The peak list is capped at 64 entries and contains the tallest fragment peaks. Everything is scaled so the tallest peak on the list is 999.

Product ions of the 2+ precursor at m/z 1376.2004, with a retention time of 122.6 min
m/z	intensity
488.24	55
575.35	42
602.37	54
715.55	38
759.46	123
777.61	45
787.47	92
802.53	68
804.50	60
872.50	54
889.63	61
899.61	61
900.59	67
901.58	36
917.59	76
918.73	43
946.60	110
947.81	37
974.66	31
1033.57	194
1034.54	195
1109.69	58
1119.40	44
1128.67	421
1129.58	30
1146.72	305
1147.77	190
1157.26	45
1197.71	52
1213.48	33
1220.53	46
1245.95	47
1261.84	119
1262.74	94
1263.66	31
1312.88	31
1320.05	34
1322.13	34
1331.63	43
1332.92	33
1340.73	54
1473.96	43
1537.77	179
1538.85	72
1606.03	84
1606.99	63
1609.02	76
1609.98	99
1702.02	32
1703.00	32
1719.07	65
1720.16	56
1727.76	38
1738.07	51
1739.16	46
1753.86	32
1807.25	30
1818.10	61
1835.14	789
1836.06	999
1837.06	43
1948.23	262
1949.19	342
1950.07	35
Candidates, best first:
1. PIDNGPPILPEAYLDISGSSINPSER: 0.99
Modifications: none | Elemental formula: C121H191N31O42 | Precursor error: +3.6 ppm | Explained intensity: 74% | Precursor neutral mass: 2750.386 Da | Residues the ladder does not order: P1-I8, Y13-L14, G18-S19, P23-R26
Labelled peaks:
1836.06	y17 M+1
1835.14	y17
1949.19	y18 M+1
1146.72	y11
1948.23	y18
1033.57	y10
1147.77	y11 M+1
1537.77	y14
1261.84	y12
946.60	y9
1262.74	y12 M+1
787.47	b8-NH3
1606.03	b15
1609.02	y15
917.59	b9
1538.85	y14 M+1
802.53	y7
900.59	b9-NH3
1719.07	b16
1606.99	b15 M+1
1818.10	y17-NH3
899.61	b9-H2O
804.50	b8
1720.16	b16 M+1
488.24	y4
602.37	y5
872.50	y8-NH3
1197.71	b12-NH3
1738.07	y16
1739.16	y16 M+1
1473.96	b14-NH3
918.73	b9 M+1
715.55	y6
901.58	b9-NH3 M+1
1703.00	b16-NH3 M+1
1702.02	b16-NH3
974.66	y18 2+

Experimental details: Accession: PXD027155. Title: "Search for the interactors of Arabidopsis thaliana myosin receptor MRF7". Sample species: Arabidopsis thaliana. Sample conditions: strain: Col-0; material: whole seedlings; genotype: wild type; treatment: GFP-Trap pull-down; time: 2 weeks; medium: half-strength MS agar; extract: GFP-Trap co-immunoprecipitate, in-gel trypsin digest. Digest: trypsin. Instrument: LTQ Orbitrap Velos (fragmentation by CID). Fragment tolerance: 0.5 m/z.